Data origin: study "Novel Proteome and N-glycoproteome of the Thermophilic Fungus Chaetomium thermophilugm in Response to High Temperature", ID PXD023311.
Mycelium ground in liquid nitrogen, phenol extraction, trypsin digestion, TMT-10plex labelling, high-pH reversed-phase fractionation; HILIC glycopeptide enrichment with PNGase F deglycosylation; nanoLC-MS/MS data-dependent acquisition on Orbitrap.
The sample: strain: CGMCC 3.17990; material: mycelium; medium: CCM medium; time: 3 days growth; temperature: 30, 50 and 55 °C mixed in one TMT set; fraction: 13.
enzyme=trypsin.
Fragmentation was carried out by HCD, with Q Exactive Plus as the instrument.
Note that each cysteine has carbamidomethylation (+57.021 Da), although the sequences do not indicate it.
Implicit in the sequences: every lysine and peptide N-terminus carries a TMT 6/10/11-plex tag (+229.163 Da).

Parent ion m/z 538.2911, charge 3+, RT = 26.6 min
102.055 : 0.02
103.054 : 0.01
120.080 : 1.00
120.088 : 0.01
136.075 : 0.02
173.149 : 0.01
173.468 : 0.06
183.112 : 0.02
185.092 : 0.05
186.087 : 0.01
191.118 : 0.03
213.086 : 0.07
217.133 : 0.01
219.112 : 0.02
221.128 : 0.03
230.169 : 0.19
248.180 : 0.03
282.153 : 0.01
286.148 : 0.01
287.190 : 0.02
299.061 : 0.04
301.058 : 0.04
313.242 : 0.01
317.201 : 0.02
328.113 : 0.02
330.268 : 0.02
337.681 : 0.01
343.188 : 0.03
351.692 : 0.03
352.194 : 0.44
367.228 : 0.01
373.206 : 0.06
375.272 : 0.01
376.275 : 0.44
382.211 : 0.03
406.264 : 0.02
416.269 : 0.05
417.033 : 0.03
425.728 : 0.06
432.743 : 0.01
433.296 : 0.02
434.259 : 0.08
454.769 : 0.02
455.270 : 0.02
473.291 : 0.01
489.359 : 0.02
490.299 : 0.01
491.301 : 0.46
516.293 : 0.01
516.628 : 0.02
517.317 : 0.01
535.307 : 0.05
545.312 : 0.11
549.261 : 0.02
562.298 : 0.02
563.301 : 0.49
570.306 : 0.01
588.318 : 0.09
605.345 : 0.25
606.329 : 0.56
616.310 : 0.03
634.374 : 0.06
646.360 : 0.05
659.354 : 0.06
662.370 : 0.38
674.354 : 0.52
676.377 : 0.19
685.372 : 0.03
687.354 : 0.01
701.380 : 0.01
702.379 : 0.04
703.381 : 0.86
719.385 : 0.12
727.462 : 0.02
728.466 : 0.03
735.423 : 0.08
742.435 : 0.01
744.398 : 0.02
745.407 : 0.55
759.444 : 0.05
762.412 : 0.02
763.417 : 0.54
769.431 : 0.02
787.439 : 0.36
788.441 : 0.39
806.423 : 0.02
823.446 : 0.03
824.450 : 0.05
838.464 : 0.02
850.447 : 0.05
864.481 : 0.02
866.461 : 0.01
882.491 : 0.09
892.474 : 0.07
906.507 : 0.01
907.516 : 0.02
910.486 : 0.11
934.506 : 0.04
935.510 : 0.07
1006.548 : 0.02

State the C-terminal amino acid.
That is lysine (K).

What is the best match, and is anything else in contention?
GFQ(+0.98)VTFPDDK, 99%

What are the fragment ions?
- 120.080: immonium F
- 185.092: internal-PD-CO
- 213.086: internal-PD
- 230.169: intact tag
- 287.190: b1
- 328.113: internal-PDD
- 343.188: y4-H2O++
- 352.194: y4++
- 376.275: y1
- 406.264: a2
- 425.728: y5++
- 434.259: b2
- 473.291: y2-H2O
- 491.301: y2
- 535.307: a3
- 563.301: b3
- 588.318: y3-H2O
- 606.329: y3
- 634.374: a4
- 662.370: b4
- 685.372: y4-H2O
- 703.381: y4
- 735.423: a5
- 745.407: b5-H2O
- 763.417: b5
- 850.447: y5
- 882.491: a6
- 892.474: b6-H2O
- 910.486: b6

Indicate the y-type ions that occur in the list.
y1, y2, y3, y4 and y5.